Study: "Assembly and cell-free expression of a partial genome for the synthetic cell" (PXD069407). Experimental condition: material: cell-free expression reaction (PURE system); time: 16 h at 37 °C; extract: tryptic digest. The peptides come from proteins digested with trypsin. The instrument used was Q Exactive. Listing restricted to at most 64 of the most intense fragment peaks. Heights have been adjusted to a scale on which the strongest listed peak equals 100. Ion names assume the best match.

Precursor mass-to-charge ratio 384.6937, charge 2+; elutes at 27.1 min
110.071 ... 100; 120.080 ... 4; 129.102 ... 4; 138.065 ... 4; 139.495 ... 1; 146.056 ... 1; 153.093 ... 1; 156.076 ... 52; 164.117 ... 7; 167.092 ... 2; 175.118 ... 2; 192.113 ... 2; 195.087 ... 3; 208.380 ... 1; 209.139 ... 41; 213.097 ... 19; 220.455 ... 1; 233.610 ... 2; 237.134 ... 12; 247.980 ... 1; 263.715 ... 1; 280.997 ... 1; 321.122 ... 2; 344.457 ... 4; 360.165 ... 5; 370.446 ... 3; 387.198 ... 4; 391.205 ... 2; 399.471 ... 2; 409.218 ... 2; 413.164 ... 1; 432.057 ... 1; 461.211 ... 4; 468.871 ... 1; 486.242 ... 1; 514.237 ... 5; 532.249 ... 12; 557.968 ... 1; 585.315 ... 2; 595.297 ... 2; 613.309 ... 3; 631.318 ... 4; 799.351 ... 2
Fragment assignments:
ion	m/z
y1+ +H	156.076
y2+ +G	213.097
y3+ +F	360.165
y4+ +T	461.211
y5+ +A	532.249
y6+ +V	631.318
b2+ +HV	237.134
b4+ +AT	409.218
b6+ +FG	613.309
y1-H2O+	138.065
y2-H2O+	195.087
y5-H2O+	514.237
b4-H2O+	391.205
b6-H2O+	595.297
a2+	209.139
a6+	585.315
immonium H	110.071
immonium F	120.080
Peptide call: HVATFGH, confident, 99%
Modifications: none; Calculated monoisotopic mass: 767.3715 Da; Precursor mass error: +1.8 ppm; Intensity explained: 84%; Bond coverage: 6 of 6; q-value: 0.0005; Source protein: 1-acyl-sn-glycerol-3-phosphate acyltransferase (plsC, P26647); Protein positions: 34-40; Precursor neutral mass: 767.373 Da; Peptide ends: one end was not made by the enzyme; Order not shown by the fragments: none